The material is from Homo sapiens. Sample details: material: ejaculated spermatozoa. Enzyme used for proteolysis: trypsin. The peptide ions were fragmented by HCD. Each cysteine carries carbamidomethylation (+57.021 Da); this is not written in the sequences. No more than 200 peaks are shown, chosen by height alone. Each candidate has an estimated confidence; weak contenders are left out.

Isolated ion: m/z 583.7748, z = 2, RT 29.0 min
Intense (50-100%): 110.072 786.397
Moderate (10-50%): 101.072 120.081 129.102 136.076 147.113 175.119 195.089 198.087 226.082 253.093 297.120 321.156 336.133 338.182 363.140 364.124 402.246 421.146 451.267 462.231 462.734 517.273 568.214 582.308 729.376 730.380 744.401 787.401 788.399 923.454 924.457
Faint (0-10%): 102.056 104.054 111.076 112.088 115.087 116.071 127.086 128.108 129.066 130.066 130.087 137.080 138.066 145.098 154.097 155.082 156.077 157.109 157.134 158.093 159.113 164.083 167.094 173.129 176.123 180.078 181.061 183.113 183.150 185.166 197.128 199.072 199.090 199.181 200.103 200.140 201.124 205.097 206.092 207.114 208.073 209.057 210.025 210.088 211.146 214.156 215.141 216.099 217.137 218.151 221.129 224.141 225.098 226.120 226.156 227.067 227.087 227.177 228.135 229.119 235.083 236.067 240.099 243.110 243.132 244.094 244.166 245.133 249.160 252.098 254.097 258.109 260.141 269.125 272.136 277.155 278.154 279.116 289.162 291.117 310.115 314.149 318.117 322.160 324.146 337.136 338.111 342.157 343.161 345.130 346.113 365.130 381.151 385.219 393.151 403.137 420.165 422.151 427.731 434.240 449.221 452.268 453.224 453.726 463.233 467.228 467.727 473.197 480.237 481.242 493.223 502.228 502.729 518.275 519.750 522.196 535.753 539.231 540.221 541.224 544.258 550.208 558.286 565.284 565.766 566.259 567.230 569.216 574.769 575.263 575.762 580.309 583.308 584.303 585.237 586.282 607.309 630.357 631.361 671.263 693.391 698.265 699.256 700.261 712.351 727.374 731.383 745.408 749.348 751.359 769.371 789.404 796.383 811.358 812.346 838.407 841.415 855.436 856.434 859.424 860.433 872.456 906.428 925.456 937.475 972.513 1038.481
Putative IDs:
  QDHGFMLYR 99%
Elemental formula: C52H75N15O14S | Error: +1.0 ppm | Bonds covered: 7 of 8 | Residues the ladder does not order: F5-M6
Peaks accounted for:
175.119  y1
338.182  y2
451.267  y3
729.376  y5
786.397  y6
923.454  y7
462.231  y7^2+
1038.481  y8
519.750  y8^2+
244.094  b2
381.151  b3
157.109  y1-H2O
158.093  y1-NH3
321.156  y2-NH3
434.240  y3-NH3
565.284  y4-NH3
712.351  y5-NH3
769.371  y6-NH3
906.428  y7-NH3
226.082  b2-H2O
227.067  b2-NH3
363.140  b3-H2O
364.124  b3-NH3
420.165  b4-H2O
421.146  b4-NH3
567.230  b5-H2O
568.214  b5-NH3
698.265  b6-H2O
699.256  b6-NH3
811.358  b7-H2O
812.346  b7-NH3
101.072  a1
216.099  a2
574.769  p-H2O^2+
575.263  p-NH3^2+
167.094  internal HG-CO
195.089  internal HG
205.097  internal GF
217.137  internal ML-CO
225.098  internal DH-CO
245.133  internal ML
249.160  internal LY-CO
253.093  internal DH
277.155  internal LY
279.116  internal FM
310.115  internal DHG
342.157  internal HGF
449.221  internal GFML
473.197  internal HGFM
104.054  Imm-M
110.072  Imm-H
112.088  Imm-R-NH3
120.081  Imm-F
136.076  Imm-Y
111.076  Imm-H iso1
137.080  Imm-Y iso1
176.123  y1 iso1
254.097  internal DH iso1
322.160  y2-NH3 iso1
343.161  internal HGF iso1
365.130  b3-NH3 iso1
422.151  b4-NH3 iso1
452.268  y3 iso1
462.734  y7^2+ iso1
463.233  y7^2+ iso2
569.216  b5-NH3 iso1
575.762  p-NH3^2+ iso1
700.261  b6-NH3 iso1
730.380  y5 iso1
731.383  y5 iso2
787.401  y6 iso1
788.399  y6 iso2
789.404  y6 iso3
924.457  y7 iso1
925.456  y7 iso2